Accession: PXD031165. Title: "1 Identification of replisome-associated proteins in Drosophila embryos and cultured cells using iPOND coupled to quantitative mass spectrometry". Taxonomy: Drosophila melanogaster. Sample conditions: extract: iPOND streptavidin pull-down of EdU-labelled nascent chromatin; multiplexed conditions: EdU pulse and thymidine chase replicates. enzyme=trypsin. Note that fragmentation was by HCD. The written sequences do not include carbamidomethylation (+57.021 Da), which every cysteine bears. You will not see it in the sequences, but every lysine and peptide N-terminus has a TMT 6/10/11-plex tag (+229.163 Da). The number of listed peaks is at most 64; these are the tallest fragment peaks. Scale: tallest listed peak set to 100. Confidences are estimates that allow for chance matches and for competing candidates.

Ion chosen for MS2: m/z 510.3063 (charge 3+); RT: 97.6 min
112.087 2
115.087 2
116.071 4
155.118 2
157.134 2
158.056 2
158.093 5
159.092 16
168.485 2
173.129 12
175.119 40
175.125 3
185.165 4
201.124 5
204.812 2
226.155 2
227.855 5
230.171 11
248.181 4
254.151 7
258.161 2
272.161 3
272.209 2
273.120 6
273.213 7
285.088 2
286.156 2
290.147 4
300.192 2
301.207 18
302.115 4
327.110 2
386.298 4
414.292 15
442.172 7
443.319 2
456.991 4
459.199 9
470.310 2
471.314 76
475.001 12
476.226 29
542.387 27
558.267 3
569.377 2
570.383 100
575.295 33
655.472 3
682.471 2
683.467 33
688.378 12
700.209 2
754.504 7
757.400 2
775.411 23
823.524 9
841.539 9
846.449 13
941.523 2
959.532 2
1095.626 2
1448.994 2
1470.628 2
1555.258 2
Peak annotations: 175.12 (y1 +R); 290.15 (y2 +D); 476.23 (y3 +W); 575.30 (y4 +V); 688.38 (y5 +L); 775.41 (y6 +S); 846.45 (y7 +A); 959.53 (y8 +L); 301.21 (b1 +A); 414.29 (b2 +L); 471.31 (b3 +G); 570.38 (b4 +V); 683.47 (b5 +L); 754.50 (b6 +A); 841.54 (b7 +S); 158.09 (y1-17); 273.12 (y2-17); 459.20 (y3-17); 558.27 (y4-17); 757.40 (y6-18); 941.52 (y8-18); 823.52 (b7-18); 273.21 (a1); 386.30 (a2); 443.32 (a3); 542.39 (a4); 655.47 (a5); 173.13 (int SL-28); 201.12 (int SL); 254.15 (int LAS-18); 258.16 (int VW-28); 272.16 (int LAS); 286.16 (int VW); 300.19 (int SLV); 302.12 (int WD); 112.09 (imm R-17); 159.09 (imm W); 230.17 (tag ion)
Sequences that fit:
* ALGVLASLVWDR (confident, 99%)
Mods: only the fixed ones
Elemental formula: C68[13C]4H118N17[15N]O18
Bonds covered: 11 of 11
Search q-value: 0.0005
Order not shown by the fragments: none